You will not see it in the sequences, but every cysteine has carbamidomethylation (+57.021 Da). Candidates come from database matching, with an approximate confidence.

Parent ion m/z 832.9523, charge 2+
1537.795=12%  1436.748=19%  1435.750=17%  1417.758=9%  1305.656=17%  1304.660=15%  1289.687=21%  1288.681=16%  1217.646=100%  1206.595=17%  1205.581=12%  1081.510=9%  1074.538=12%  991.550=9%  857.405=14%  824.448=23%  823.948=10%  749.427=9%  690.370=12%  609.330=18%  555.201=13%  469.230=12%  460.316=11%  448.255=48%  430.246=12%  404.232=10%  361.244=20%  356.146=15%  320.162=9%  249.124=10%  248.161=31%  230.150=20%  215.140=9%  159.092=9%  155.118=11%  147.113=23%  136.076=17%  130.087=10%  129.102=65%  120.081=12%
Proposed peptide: KTFAPEEISAMVLTK
P(correct): 0.99
PTMs: none
Precursor mass error: +2.7 ppm
Share of listed intensity explained: 85%
Bonds covered: 10 of 14
Protein match: Endoplasmic reticulum chaperone BiP (HSPA5, P11021)
Species: Homo sapiens
Observed mass: 1663.890 Da
Peak labels: imm F at 120.081, y1-18 at 129.102, y1-17 at 130.087, y1 at 147.113, int(LT) at 215.140, b2 at 230.150, y2 at 248.161, int(TF) at 249.124, int(TFA) at 320.162, int(PEE) at 356.146, y3 at 361.244, b4-18 at 430.246, b4 at 448.255, y4 at 460.316, int(PEEI) at 469.230, y11^2 at 609.330, y7 at 749.427, prec-18^2 at 823.948, prec-17^2 at 824.448, y9 at 991.550, b10 at 1074.538, b11 at 1205.581, b11 isotope at 1206.595, y11 at 1217.646, y12 at 1288.681, y12 isotope at 1289.687, b12 at 1304.660, b12 isotope at 1305.656, b13 at 1417.758, y13 at 1435.750, y13 isotope at 1436.748

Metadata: Sample organism: Homo sapiens. Ions fragmented via HCD.